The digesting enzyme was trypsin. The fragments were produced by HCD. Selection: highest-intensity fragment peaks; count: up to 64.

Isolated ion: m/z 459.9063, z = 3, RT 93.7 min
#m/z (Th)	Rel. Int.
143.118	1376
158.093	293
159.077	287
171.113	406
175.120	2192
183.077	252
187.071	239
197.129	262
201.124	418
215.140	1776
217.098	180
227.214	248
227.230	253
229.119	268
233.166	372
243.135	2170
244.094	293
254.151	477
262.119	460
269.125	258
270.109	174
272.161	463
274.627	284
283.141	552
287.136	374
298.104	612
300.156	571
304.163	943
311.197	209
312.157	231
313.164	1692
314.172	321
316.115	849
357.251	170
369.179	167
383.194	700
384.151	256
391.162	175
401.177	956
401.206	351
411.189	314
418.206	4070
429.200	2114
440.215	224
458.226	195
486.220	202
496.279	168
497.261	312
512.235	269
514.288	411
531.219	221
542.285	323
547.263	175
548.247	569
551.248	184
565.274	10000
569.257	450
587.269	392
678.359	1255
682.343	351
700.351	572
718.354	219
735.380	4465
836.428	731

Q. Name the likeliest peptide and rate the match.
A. LEADLTGLFNER, firm

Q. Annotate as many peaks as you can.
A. 143.118 GL-CO internal; 158.093 y1-NH3; 159.077 TG internal; 171.113 GL internal; 175.120 y1; 187.071 AD internal; 201.124 DL-CO internal; 215.140 a2; 229.119 DL internal; 243.135 b2; 244.094 NE internal; 254.151 LTG-H2O internal; 262.119 FN internal; 272.161 LTG internal; 274.627 y4-NH3^2+; 283.141 y4^2+; 287.136 y2-NH3; 298.104 EAD-H2O internal; 300.156 ADL internal; 304.163 y2; 314.172 b3; 316.115 EAD internal; 391.162 FNE internal; 401.177 y3-NH3; 401.206 a4; 411.189 b4-H2O; 418.206 y3; 429.200 b4; 514.288 a5; 542.285 b5; 547.263 y4-H2O; 548.247 y4-NH3; 565.274 y4; 678.359 y5; 682.343 b7-H2O; 700.351 b7; 718.354 y6-NH3; 735.380 y6; 836.428 y7

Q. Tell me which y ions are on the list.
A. y1, y2, y3, y4, y5, y6 and y7.